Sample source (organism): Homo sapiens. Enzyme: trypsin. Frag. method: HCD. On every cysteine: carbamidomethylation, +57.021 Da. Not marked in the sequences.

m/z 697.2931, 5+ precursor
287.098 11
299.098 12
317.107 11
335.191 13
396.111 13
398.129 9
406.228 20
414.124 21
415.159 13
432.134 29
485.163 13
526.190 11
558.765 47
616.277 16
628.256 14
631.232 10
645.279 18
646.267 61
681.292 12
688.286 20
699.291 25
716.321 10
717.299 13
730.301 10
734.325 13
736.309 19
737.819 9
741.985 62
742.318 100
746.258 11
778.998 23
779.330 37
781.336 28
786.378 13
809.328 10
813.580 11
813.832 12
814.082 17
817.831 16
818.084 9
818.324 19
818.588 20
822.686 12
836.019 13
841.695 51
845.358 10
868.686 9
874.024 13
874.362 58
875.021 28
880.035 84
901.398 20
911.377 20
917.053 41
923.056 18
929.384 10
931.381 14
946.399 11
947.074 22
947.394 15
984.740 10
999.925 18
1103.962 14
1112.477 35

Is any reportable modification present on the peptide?
Yes. Present: deamidation on N3.

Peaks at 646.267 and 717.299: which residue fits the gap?
Spacing 71.032 -> alanine (A), residue mass 71.037.

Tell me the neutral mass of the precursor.
3481.429 Da, obtained as 5 × (m/z − 1.00728).

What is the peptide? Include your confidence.
TLN(deam)GGSDAQDGNQPQHNGESNEDSKDNHEASTK (prob. 90%)

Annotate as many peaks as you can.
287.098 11 internal-DGN
299.098 12 n/a
317.107 11 internal-N(deam)GGS
335.191 13 y3
396.111 13 n/a
398.129 9 n/a
406.228 20 y4
414.124 21 n/a
415.159 13 n/a
432.134 29 n/a
485.163 13 n/a
526.190 11 n/a
558.765 47 y10^2
616.277 16 y11^2
628.256 14 b7-H2O
631.232 10 n/a
645.279 18 n/a
646.267 61 b7
681.292 12 n/a
688.286 20 n/a
699.291 25 b8-H2O
716.321 10 n/a
717.299 13 b8
730.301 10 n/a
734.325 13 n/a
736.309 19 n/a
737.819 9 y13^2
741.985 62 y20^3
742.318 100 y20^3 iso1
746.258 11 n/a
778.998 23 n/a
779.330 37 n/a
781.336 28 y14^2
786.378 13 y7
809.328 10 n/a
813.580 11 n/a
813.832 12 n/a
814.082 17 n/a
817.831 16 n/a
818.084 9 n/a
818.324 19 n/a
818.588 20 n/a
822.686 12 y22^3
836.019 13 n/a
841.695 51 y23^3
845.358 10 b9
868.686 9 n/a
874.024 13 n/a
874.362 58 y16^2
875.021 28 n/a
880.035 84 y24^3
901.398 20 y8
911.377 20 n/a
917.053 41 n/a
923.056 18 n/a
929.384 10 n/a
931.381 14 y17^2
946.399 11 y26^3
947.074 22 n/a
947.394 15 n/a
984.740 10 y27^3
999.925 18 y18^2
1103.962 14 y20-NH3^2
1112.477 35 y20^2

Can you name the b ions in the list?
b7, b8 and b9.